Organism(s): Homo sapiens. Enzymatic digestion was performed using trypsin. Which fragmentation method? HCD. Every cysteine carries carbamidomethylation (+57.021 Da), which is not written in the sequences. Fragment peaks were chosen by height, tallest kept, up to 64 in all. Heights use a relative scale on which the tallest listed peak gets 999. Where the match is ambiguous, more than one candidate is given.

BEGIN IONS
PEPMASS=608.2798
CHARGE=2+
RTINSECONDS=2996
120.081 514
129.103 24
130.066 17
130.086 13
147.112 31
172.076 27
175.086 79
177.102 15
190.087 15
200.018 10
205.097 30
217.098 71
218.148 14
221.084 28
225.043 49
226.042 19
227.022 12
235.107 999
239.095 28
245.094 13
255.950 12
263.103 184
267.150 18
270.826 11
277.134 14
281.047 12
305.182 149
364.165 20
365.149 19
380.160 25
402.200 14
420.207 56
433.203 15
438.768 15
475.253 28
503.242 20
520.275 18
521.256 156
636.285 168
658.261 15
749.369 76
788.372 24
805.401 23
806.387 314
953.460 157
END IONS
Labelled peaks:
m/z 147.11: y1+
m/z 218.15: y2+
m/z 305.18: y3+
m/z 420.21: y4+
m/z 521.26: y5+
m/z 636.29: y6+
m/z 749.37: y7+
m/z 806.39: y8+
m/z 953.46: y9+
m/z 263.10: b2+
m/z 129.10: y1-H2O+
m/z 130.09: y1-NH3+
m/z 402.20: y4-H2O+
m/z 503.24: y5-H2O+
m/z 788.37: y8-H2O+
m/z 245.09: b2-H2O+
m/z 235.11: a2+
m/z 177.10: internal-FG-CO
m/z 205.10: internal-FG
m/z 120.08: immonium F
Candidate: DFFGLDTN(+0.98)SAK, 0.99
Mods: deamidation on N8
Elemental formula: C54H78N12O20
Calculated monoisotopic mass: 1214.5455 Da
Bond coverage: 9 of 10
From protein: FMR1-interacting protein NUFIP1 (NUFIP1, Q9UHK0)
Observed mass: 1214.545 Da
Order not fixed by the main ion series: D1-F2